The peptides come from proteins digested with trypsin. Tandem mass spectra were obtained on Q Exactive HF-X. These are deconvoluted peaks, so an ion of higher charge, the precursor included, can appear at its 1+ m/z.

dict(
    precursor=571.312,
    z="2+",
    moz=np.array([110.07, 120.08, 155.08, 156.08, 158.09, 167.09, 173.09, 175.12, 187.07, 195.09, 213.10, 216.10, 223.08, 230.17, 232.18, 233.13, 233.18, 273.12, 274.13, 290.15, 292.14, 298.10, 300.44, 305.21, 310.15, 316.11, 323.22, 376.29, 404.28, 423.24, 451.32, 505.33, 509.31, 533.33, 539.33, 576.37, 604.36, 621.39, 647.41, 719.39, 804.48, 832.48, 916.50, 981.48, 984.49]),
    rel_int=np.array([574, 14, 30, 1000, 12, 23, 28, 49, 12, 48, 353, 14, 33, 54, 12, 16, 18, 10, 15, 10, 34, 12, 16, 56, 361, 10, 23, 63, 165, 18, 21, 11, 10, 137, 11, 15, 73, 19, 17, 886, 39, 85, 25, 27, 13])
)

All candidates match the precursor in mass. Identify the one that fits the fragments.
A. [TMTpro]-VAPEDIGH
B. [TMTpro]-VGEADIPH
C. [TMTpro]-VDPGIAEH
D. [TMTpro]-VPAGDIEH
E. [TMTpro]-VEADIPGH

Selected: E, [TMTpro]-VEADIPGH. Ion types: b and y; matched: 3 for A, 2 for B, 2 for C, 2 for D and 9 for E.

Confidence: 0.99
Fragment ions: {"y(1)": 156.08, "y(2)": 213.10, "y(3)": 310.15, "y(4)": 423.24, "b(1)": 404.28, "b(2)": 533.33, "b(3)": 604.36, "b(4)": 719.39, "b(5)": 832.48, "y(2)-H2O": 195.09, "y(3)-H2O": 292.14, "a(1)": 376.29, "a(2)": 505.33, "a(3)": 576.37, "a(5)": 804.48, "PG internal": 155.08, "AD internal": 187.07, "EAD-H2O internal": 298.10, "EAD internal": 316.11, "imm. H": 110.07, "intact tag": 305.21}